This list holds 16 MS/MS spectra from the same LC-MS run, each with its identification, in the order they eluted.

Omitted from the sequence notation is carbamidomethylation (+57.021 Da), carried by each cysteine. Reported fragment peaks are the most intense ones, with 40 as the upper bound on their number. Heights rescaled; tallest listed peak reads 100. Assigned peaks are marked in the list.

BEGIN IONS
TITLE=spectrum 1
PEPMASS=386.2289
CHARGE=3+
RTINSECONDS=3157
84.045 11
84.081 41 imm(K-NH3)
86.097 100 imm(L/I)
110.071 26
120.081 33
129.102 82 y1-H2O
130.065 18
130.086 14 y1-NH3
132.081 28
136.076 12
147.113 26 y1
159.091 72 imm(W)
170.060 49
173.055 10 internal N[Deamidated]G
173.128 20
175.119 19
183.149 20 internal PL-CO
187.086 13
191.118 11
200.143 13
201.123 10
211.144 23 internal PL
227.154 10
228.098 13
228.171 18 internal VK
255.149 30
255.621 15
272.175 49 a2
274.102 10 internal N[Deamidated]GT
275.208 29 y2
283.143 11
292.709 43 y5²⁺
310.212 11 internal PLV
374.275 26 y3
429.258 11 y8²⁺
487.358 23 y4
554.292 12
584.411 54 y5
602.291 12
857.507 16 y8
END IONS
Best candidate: WIN[Deamidated]GTPLVKK [99%]
Bond coverage: 6 of 9; Order taken from the database: W1-I2, N3-T5

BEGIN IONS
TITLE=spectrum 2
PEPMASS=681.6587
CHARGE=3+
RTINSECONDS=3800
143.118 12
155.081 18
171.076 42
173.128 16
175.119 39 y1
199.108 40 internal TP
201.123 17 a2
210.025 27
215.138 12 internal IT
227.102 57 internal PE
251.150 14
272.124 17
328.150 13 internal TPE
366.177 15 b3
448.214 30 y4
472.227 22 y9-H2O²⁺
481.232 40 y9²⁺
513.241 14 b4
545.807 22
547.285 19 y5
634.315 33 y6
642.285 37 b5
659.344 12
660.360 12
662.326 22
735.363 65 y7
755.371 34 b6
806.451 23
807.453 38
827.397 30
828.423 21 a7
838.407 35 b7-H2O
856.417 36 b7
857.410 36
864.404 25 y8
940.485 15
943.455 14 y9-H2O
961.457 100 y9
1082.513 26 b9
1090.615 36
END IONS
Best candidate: LDHFEITPEPETSVTGDR [99%]
Bond coverage: 12 of 17; Order taken from the database: L1-H3, P8-E9, T15-D17

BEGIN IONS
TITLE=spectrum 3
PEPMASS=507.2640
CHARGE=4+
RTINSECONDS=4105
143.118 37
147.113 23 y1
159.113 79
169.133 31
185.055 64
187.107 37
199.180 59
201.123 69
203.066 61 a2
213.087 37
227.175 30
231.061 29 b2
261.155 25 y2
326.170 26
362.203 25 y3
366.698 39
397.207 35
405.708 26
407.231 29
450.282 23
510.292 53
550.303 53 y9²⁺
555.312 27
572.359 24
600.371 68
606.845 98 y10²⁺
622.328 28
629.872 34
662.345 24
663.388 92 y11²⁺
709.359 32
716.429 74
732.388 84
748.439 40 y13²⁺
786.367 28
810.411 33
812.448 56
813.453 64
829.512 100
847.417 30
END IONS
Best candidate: DDNGEGIILFRPSHLTNK [90%]
Bond coverage: 8 of 17; Order taken from the database: N3-E5, G6-I7, F10-L15

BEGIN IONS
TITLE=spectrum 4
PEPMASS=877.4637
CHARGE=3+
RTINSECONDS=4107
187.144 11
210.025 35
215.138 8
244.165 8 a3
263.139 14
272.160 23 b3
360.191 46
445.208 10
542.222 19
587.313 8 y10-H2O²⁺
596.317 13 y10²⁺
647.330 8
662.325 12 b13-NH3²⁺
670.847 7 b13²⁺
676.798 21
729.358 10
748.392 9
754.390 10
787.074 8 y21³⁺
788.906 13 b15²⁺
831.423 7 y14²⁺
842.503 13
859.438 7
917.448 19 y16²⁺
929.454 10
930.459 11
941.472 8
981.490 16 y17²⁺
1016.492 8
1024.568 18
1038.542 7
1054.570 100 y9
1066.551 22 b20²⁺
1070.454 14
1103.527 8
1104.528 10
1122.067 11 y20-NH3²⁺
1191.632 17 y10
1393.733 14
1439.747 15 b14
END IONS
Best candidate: TGIVQGLKGDQENVHPDVMLVQPR [90%]
Bond coverage: 8 of 23; Order taken from the database: T1-I3, V4-L7, G9-D10, Q11-N13, P16-L20, V21-R24

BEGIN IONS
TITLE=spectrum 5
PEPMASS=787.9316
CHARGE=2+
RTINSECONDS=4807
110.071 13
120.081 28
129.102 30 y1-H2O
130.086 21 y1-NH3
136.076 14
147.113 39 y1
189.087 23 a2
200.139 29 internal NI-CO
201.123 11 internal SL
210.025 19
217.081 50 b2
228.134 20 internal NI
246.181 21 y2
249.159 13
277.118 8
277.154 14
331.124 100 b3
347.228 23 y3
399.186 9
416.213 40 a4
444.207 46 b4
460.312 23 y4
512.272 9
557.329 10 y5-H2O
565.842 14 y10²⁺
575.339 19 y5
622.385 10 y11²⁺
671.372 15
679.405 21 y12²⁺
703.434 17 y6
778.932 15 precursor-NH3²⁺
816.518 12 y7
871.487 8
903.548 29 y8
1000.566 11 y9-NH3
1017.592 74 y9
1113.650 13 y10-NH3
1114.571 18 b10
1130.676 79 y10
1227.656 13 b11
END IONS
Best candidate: SENILNSLKDITVK as its M+1 isotope [90%]
Bond coverage: 12 of 13; Order taken from the database: S1-E2

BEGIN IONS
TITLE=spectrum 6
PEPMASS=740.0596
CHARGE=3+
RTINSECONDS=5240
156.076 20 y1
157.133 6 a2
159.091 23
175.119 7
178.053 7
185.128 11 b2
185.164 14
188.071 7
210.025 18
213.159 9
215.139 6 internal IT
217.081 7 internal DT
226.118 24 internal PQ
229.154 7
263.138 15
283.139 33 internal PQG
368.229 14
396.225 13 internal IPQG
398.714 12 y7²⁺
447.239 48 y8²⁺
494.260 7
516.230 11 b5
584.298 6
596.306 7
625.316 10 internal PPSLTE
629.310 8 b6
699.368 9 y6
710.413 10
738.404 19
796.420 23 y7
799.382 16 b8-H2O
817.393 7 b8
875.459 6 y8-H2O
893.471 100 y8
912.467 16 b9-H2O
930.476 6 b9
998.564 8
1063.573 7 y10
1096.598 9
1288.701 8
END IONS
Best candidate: IADTN[Deamidated]ITSIPQGLPPSLTELH [99%]
Bond coverage: 10 of 20; Order taken from the database: I1-A2, D3-N5, T7-S8, P10-Q11, G12-L13, S16-L20

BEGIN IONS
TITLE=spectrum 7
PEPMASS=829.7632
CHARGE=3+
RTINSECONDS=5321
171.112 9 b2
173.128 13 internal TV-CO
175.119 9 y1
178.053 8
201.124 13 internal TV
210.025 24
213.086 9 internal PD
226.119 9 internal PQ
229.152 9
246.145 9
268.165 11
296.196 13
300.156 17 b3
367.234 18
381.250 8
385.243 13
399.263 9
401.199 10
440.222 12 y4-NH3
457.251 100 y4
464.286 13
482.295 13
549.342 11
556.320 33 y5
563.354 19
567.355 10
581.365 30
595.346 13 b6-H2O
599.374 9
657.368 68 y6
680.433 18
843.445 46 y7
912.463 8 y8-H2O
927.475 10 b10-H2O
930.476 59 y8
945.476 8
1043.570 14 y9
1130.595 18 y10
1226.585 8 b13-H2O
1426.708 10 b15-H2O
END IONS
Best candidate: LGELTVTGSSPDSLSLSWTVPQGR [90%]
Bond coverage: 10 of 23; Order taken from the database: L1-G2, L4-L14, P21-G23

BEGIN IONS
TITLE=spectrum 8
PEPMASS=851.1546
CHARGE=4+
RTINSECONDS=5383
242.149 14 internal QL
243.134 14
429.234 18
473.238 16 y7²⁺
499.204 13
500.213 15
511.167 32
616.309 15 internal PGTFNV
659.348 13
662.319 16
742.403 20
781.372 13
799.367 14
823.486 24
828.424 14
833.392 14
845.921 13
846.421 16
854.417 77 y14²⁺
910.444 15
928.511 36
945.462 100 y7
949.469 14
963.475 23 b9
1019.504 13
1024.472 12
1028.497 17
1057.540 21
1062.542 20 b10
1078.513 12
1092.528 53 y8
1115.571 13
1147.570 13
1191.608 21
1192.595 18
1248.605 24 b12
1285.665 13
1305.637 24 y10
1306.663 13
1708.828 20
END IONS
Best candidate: GLVEKDFSSVEGVSMEPGTFNVFPCYQLHK [90%]
Bond coverage: 7 of 29; Order taken from the database: G1-S9, E11-G12, V13-E16, P17-F20, N21-V22, P24-K30

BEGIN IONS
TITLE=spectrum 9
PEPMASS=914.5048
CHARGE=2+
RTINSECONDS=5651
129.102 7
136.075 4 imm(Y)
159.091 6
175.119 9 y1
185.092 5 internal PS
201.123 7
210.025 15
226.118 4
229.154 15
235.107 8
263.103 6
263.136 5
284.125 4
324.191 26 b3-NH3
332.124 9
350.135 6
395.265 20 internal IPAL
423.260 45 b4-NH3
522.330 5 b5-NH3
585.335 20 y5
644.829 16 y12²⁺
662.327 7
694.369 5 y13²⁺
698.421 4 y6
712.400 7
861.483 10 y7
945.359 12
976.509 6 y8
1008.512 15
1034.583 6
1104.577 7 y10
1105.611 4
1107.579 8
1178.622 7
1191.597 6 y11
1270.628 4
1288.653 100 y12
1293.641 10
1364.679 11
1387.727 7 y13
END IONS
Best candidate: QVIVVPSGADYIPALER as its M+1 isotope [90%]
Bond coverage: 9 of 16; Order taken from the database: Q1-V4, G8-A9, P13-E16
Probable second peptide in the scan: DFSLADAVNQEFLTTR (2+, m/z 913.95): 263.103: b2, 350.135: b3, 1008.512: y8, 1107.579: y9, 1178.622: y10, 1293.641: y11, 1364.679: y12

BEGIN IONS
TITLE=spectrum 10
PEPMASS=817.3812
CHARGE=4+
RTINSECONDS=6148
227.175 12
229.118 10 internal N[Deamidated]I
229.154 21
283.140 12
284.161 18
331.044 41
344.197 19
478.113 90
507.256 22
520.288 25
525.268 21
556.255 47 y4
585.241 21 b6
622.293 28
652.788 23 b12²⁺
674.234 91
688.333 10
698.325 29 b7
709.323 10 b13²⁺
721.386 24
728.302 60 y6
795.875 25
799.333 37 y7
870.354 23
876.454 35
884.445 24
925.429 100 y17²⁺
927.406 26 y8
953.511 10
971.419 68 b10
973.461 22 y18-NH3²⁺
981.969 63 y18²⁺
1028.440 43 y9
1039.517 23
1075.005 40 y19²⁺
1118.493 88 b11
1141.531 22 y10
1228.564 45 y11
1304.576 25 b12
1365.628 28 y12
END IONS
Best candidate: AHGFGN[Deamidated]ISGEFWLGNEALHSLTQAGDYSMR [90%]
Bond coverage: 14 of 29; Order taken from the database: A1-N6, S8-E10, G14-L18, G25-D26, Y27-R30

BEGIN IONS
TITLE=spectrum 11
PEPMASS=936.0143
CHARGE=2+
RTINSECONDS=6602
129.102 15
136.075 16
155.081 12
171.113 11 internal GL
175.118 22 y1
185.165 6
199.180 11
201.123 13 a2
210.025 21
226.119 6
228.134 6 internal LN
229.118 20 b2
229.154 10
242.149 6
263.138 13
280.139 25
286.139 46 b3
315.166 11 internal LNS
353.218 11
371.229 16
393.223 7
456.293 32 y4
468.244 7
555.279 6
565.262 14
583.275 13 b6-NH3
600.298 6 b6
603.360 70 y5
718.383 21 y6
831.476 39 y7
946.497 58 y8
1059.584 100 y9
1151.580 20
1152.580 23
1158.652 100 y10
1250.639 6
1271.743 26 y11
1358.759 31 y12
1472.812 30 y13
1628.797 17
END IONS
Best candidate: LDGLNSLVLDLDFPALR [99%]
Bond coverage: 13 of 16; Order taken from the database: L1-D2, P14-L16

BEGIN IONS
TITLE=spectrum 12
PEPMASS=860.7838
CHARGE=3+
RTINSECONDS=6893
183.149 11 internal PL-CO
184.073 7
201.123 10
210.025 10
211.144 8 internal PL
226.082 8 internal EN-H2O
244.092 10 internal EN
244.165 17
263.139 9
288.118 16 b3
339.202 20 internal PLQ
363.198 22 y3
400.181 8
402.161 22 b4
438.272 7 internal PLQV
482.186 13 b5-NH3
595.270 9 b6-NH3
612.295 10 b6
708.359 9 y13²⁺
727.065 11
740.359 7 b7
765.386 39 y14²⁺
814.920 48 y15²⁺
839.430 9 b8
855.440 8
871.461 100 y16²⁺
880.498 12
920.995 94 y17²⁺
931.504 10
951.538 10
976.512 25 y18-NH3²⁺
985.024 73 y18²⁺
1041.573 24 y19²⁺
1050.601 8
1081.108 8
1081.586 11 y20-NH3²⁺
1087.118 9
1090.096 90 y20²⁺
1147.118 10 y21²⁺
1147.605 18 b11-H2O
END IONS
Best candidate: TGENPLQVLVNAIINSGPREDSTR [90%]
Bond coverage: 10 of 23; Order taken from the database: T1-E3, A12-D21, S22-R24

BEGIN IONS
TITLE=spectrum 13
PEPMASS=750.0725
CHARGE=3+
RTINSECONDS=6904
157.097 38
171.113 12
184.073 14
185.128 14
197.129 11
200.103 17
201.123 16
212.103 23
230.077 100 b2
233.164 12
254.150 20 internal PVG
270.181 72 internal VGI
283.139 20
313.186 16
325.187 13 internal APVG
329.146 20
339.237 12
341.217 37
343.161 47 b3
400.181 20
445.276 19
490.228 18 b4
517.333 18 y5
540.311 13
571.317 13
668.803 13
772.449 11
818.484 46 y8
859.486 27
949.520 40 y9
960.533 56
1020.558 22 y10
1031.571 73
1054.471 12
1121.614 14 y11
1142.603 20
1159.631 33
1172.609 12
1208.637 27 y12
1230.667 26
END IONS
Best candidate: DNIFIAPVGISTAMGMISLGLK [90%]
Bond coverage: 9 of 21; Order taken from the database: D1-N2, I5-I10, G15-I17, S18-K22

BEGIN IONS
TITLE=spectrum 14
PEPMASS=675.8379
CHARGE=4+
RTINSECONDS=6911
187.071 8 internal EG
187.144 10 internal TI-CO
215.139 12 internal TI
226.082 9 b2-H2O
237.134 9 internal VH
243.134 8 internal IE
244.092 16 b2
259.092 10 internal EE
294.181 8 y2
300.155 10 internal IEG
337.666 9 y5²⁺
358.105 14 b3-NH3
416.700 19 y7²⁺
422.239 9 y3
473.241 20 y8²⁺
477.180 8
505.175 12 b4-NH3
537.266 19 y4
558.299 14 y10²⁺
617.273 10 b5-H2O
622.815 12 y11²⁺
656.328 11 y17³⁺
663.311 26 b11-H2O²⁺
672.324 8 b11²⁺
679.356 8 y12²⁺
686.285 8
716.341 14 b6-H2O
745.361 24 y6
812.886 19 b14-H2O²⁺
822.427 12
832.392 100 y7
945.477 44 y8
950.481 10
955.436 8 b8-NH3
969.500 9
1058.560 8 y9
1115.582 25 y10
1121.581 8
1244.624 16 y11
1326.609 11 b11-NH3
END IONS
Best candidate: QDMFIVHTIEEIEGLISAHDQFK [99%]
Bond coverage: 13 of 22; Order taken from the database: Q1-D2, M3-V6, H7-E11, F22-K23

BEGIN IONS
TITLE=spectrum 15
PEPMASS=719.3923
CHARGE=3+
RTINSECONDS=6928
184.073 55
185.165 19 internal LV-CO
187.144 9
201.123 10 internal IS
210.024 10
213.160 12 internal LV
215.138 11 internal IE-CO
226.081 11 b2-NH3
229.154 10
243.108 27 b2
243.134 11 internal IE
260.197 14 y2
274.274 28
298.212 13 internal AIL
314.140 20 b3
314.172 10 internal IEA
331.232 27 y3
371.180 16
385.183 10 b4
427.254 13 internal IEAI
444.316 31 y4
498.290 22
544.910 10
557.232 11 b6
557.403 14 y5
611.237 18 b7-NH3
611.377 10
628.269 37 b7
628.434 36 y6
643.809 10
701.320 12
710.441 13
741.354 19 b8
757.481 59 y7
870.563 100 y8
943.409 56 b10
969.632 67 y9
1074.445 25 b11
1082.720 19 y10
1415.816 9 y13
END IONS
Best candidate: NQAAGDAISDMLVIEAILALK [99%]
Bond coverage: 16 of 20; Order taken from the database: N1-Q2, G5-D6, S9-D10, L20-K21

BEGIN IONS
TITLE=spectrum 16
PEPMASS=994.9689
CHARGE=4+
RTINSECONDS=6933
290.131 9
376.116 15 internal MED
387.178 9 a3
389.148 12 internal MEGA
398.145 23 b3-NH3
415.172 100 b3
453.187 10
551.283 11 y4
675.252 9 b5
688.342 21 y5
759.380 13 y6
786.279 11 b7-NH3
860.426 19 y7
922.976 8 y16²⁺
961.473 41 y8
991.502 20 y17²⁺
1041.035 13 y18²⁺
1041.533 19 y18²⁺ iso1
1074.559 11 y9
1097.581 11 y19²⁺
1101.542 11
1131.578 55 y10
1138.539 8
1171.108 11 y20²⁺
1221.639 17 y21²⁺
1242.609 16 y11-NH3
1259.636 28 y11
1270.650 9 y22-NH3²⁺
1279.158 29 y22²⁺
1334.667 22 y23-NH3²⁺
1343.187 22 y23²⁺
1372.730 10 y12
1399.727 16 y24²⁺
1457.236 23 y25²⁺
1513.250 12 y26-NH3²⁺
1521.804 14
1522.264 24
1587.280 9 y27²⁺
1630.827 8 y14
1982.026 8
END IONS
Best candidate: NNWMEGAMEDLQDTFIVHTIEEIQGLTTAHEQFK as its M+1 isotope [90%]
Bond coverage: 23 of 33; Order taken from the database: N1-W3, M4-E5, G6-A7, M8-E9, T19-I20, E31-K34

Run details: The sample was sourced from Homo sapiens. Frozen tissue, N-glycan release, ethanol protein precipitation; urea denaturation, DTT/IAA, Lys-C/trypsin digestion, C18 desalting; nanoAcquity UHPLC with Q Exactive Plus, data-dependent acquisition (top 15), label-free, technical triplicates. The sample: material: lung tissue; clinical group: adjacent non-malignant lung tissue; method: nanoLC-MS/MS, Q Exactive Plus, data-dependent, label-free. Spectra were acquired by HCD fragmentation.